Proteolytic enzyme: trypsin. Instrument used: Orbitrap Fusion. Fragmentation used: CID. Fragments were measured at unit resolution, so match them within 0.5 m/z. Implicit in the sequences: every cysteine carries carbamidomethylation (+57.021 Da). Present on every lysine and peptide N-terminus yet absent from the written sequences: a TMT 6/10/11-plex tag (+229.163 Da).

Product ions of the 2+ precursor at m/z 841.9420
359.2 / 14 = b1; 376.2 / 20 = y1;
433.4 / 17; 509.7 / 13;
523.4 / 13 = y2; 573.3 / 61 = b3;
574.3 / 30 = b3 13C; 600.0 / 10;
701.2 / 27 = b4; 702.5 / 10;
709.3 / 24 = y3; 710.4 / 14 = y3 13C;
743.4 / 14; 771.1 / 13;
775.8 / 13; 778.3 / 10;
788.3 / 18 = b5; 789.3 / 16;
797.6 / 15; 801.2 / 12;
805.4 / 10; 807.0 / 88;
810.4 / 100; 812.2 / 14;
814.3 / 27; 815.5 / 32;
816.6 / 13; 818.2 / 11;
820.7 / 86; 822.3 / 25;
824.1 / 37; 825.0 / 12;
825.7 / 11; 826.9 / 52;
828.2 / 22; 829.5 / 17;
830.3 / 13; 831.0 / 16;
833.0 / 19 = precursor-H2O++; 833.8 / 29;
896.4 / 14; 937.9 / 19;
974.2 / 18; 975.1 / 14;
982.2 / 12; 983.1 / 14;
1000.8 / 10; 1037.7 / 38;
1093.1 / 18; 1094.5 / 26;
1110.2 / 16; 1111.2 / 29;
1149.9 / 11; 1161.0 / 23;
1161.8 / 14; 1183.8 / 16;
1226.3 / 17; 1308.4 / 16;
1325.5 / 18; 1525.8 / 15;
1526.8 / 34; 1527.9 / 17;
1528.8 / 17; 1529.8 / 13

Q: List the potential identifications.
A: EVDQSGEWFK
Estimated confidence: 0.99

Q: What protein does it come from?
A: MBT domain-containing protein 1 (MBTD1, Q05BQ5), residues 376 to 385.